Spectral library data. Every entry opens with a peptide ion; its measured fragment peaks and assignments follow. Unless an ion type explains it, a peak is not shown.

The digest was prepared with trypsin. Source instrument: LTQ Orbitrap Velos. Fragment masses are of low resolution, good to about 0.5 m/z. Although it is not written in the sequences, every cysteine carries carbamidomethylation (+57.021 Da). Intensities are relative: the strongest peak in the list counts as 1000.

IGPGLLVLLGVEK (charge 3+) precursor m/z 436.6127
147.2 [78] y1+
240.1 [96] a3+
273.3 [76] y5++
276.2 [324] y2+
325.8 [557] b7++
329.8 [517] y6++
373.4 [70] b8-H2O++
375.3 [210] y3+
379.4 [354] y7++
382.4 [820] b8++
410.3 [174] a5+
432.3 [356] y4+
467.5 [121] b10++
545.4 [1000] y5+
546.3 [230] y5+ M+1
551.4 [816] b6+
552.4 [273] b6+ M+1
569.4 [62] y11++
632.5 [59] b7-H2O+
650.5 [690] b7+
651.5 [281] b7+ M+1
658.5 [869] y6+
659.5 [285] y6+ M+1
757.5 [207] y7+
758.6 [87] y7+ M+1
763.5 [873] b8+
764.6 [348] b8+ M+1
Reliability: 0.99

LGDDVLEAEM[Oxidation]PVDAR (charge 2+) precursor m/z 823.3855
246.1 [108] y2+
361.2 [143] y3+
401.2 [76] b4+
472.3 [99] a5+
482.3 [95] b5-H2O+
500.3 [187] b5+
557.4 [1000] y5+
558.4 [249] y5+ M+1
595.4 [90] b6-H2O+
613.3 [253] b6+
614.4 [94] b6+ M+1
704.4 [486] y6+
705.4 [155] y6+ M+1
742.4 [280] b7+
743.4 [85] b7+ M+1
813.3 [361] b8+
833.4 [386] y7+
834.4 [146] y7+ M+1
904.4 [782] y8+
905.4 [326] y8+ M+1
942.4 [268] b9+
943.6 [124] b9+ M+1
1033.5 [669] y9+
1034.4 [282] y9+ M+1
1089.4 [562] b10+
1090.5 [219] b10+ M+1
1146.6 [655] y10+
1147.6 [381] y10+ M+1
1285.6 [167] b12+
1286.6 [77] b12+ M+1
1400.8 [133] b13+
1401.6 [87] b13+ M+1
Reliability: 0.99